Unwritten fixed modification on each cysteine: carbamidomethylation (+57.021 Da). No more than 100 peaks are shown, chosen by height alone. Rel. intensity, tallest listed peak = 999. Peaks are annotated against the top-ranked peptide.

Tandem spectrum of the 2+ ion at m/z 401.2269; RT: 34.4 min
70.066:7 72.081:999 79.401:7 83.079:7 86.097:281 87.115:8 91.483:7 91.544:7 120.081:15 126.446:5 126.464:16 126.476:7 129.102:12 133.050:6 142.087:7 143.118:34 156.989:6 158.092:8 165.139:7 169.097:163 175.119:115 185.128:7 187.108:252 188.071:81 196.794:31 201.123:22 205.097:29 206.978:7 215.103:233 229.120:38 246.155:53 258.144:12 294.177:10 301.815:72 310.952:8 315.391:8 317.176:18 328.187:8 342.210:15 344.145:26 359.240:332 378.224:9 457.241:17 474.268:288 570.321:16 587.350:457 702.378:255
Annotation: 72.081 is imm V; 86.097 is imm L/I; 158.092 is y1-NH3; 175.119 is y1; 185.128 is LA internal; 187.108 is a2; 201.123 is EV-CO internal; 215.103 is b2; 229.120 is EV internal; 246.155 is y2; 294.177 is y5²⁺; 342.210 is y3-NH3; 344.145 is b3; 359.240 is y3; 570.321 is y5-NH3; 587.350 is y5; 702.378 is y6
Proposed peptides:
  VDEVLAR - 0.99
Elemental formula: C34H60N10O12
Calculated monoisotopic mass: 800.4392 Da
Error: +0.0 ppm
Bond coverage: 6 of 6
Species: Sordaria macrospora
Measured neutral mass: 800.439 Da
Order not fixed by the main ion series: none

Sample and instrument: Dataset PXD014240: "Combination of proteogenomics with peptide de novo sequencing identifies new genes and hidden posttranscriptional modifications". The sample was obtained from Sordaria macrospora. Sample conditions: strain: R19027 (wild type); genotype: wild type; genome: PRJNA391581; material: mycelium; time: 7 days; medium: BMM liquid medium; method: trypsin digestion, pH 8. Enzymatic digestion was performed using trypsin.